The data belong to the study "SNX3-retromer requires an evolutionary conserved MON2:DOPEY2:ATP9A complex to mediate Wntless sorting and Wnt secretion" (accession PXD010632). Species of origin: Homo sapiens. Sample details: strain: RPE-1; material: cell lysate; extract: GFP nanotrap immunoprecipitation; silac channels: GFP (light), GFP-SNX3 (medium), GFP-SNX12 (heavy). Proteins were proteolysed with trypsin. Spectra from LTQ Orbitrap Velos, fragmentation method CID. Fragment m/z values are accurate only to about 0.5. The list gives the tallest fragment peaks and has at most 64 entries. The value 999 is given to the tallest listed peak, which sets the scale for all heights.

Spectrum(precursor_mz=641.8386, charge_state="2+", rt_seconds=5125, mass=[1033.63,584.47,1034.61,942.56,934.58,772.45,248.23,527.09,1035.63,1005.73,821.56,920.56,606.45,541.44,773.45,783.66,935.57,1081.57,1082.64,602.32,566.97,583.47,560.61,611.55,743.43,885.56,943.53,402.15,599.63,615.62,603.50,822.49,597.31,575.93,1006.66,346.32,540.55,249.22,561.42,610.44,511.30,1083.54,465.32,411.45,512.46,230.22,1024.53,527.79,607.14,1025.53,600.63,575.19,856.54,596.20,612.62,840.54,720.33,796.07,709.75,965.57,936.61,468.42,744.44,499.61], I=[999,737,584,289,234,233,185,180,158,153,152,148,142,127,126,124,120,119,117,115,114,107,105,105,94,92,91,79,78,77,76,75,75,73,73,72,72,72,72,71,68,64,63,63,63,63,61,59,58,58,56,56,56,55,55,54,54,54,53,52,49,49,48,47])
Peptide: DPQGLGLHFYK(+8.01)
P(correct): 99%
Lower-ranked matches: none in contention
Molecular formula: C54[13C]6H87N13[15N]2O16; Monoisotopic mass: 1281.6597 Da; Precursor mass error: +2.3 ppm; Intensity explained: 23%; Organism: Homo sapiens; Measured neutral mass: 1281.663 Da; Residues whose order the peaks leave open: D1-Q3, G6-L7, Y10-K11
Fragment assignments: 465.32 (y3); 602.32 (y4); 772.45 (y6); 885.56 (y7); 942.56 (y8); 511.30 (b5); 965.57 (b9); 584.47 (y10(2+) or y4-18); 773.45 (y6 isotope); 943.53 (y8 isotope)